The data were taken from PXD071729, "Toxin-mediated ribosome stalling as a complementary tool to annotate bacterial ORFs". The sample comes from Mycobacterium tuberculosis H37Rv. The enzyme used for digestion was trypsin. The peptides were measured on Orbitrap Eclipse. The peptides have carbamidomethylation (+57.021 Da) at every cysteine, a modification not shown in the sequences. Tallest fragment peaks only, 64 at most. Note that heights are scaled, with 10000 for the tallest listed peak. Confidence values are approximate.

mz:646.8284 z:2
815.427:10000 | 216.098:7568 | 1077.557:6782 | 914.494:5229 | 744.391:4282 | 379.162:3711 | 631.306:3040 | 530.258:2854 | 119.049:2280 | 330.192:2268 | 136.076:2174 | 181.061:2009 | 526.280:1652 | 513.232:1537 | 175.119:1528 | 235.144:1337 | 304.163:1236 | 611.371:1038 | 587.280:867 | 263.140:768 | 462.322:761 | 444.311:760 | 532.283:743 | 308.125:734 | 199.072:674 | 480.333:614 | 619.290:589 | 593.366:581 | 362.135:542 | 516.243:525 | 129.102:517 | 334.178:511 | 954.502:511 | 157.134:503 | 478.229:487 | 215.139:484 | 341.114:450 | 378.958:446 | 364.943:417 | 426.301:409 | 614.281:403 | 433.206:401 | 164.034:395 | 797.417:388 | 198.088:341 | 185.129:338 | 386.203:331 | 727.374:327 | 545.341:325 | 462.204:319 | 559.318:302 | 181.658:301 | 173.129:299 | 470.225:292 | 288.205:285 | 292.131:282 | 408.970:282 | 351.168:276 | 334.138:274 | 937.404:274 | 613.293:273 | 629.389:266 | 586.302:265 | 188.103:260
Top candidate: SQYVALTPEER (99%)
Chemical formula: C56H89N15O20
Mass error: +1.1 ppm
Backbone bonds with an ion: 9 of 10
Species: Mycobacterium tuberculosis
Measured neutral mass: 1291.642 Da
Residues the ladder does not order: S1-Q2
Peak assignments: 815.427 [y7], 216.098 [b2], 1077.557 [y9], 914.494 [y8], 744.391 [y6], 379.162 [b3], 631.306 [y5], 530.258 [y4], 136.076 [imm. Y], 513.232 [y4-17], 175.119 [y1], 235.144 [int. YV-28], 304.163 [y2], 263.140 [int. YV], 199.072 [b2-17], 362.135 [b3-17], 334.178 [int. YVA], 157.134 [int. AL-28], 478.229 [b4], 215.139 [int. LT], 614.281 [y5-17], 433.206 [y3], 797.417 [y7-18], 198.088 [b2-18], 185.129 [int. AL], 292.131 [int. QY], 351.168 [a3], 613.293 [y5-18], 188.103 [a2]